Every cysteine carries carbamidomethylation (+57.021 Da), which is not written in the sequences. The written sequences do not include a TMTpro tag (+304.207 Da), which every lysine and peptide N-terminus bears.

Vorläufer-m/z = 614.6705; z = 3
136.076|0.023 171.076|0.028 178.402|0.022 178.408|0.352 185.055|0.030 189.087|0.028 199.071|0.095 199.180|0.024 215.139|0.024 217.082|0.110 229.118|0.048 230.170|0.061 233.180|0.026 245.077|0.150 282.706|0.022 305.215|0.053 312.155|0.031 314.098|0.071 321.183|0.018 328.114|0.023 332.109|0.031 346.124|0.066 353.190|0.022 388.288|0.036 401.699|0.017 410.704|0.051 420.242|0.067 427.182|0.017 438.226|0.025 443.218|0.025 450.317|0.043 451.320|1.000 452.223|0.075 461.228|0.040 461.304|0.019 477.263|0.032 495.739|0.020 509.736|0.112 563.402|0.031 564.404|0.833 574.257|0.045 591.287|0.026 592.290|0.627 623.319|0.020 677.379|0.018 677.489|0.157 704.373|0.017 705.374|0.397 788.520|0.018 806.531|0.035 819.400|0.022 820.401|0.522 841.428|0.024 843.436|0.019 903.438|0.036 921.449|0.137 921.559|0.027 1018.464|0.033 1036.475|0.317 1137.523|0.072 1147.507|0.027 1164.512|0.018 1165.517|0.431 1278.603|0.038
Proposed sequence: DGDLDTDELLK, probability 99%
Theoretical neutral mass: 1840.9915 Da
Precursor error: -1.0 ppm
Matched intensity: 80%
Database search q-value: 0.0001
From protein: Histone-lysine N-methyltransferase 2D (KMT2D, O14686)
Organism: Homo sapiens
Neutral mass: 1840.990 Da
Residues whose order the peaks leave open: none
Annotation:
189.087	internal DT-28
199.071	internal DT-18
217.082	internal DT
229.118	internal DL
245.077	internal DE
282.706	y(2)^2
305.215	whole tag
314.098	internal DTD-18
328.114	internal TDE-18
332.109	internal DTD
346.124	internal TDE
420.242	b(1)
451.320	y(1)
477.263	b(2)
564.404	y(2)
592.290	b(3)
677.379	a(4)
677.489	y(3)
705.374	b(4)
788.520	y(4)-18
806.531	y(4)
820.401	b(5)
903.438	b(6)-18
921.449	b(6)
921.559	y(5)
1018.464	b(7)-18
1036.475	b(7)
1137.523	a(8)
1147.507	b(8)-18
1165.517	b(8)
1278.603	b(9)

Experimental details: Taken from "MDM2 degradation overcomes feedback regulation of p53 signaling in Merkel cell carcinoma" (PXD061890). Organism of origin: Homo sapiens. Digestion protease: trypsin. Fragmentation was carried out by HCD, with Orbitrap Fusion Lumos as the instrument.